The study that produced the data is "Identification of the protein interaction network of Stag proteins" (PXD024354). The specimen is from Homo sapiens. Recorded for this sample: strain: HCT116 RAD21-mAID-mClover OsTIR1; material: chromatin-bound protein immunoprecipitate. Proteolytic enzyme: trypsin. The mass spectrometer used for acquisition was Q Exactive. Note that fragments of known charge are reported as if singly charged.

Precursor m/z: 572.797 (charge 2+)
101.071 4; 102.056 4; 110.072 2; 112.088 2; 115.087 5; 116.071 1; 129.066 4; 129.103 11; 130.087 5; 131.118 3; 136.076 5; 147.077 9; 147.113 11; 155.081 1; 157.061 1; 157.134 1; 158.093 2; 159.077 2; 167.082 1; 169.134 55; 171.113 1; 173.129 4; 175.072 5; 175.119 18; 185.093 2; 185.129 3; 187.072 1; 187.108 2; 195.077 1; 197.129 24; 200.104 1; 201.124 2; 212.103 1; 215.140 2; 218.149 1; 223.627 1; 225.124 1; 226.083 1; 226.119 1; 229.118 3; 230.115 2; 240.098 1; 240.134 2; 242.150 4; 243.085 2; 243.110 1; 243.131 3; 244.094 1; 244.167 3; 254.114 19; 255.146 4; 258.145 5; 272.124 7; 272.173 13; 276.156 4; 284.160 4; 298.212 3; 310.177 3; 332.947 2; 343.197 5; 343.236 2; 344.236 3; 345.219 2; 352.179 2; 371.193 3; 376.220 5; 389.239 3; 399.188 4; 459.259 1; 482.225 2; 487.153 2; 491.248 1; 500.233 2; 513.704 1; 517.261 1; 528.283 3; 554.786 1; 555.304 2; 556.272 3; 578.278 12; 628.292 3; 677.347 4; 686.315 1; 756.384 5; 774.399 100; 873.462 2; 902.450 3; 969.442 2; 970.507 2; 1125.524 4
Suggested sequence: SSPVPVSDTQK
Estimated confidence: almost certain, 99%
Modifications: none
Elemental formula: C48H81N13O19
Cleavages seen: 8 of 10
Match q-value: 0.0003
Source protein: Nucleolar protein 8 (NOL8, Q76FK4)
Residues: 267-277
Species: Homo sapiens
Neutral mass: 1143.579 Da
Order not fixed by the main ion series: T9-Q10
Ions assigned: 147.113 (y1), 376.220 (y3), 491.248 (y4), 578.278 (y5), 677.347 (y6), 774.399 (y7), 873.462 (y8), 175.072 (b2), 272.124 (b3), 371.193 (b4), 129.103 (y1-H2O), 130.087 (y1-NH3), 258.145 (y2-NH3), 756.384 (y7-H2O), 157.061 (b2-H2O), 254.114 (b3-H2O), 147.077 (a2), 343.197 (a4), 167.082 (int SP-H2O), 169.134 (int PV-CO), 185.093 (int SP), 187.108 (int VS), 197.129 (int PV), 212.103 (int TQ-H2O), 230.115 (int TQ), 284.160 (int SPV), 399.188 (int PVSD), 500.233 (int PVSDT), 628.292 (int PVSDTQ), 101.071 (imm(Q))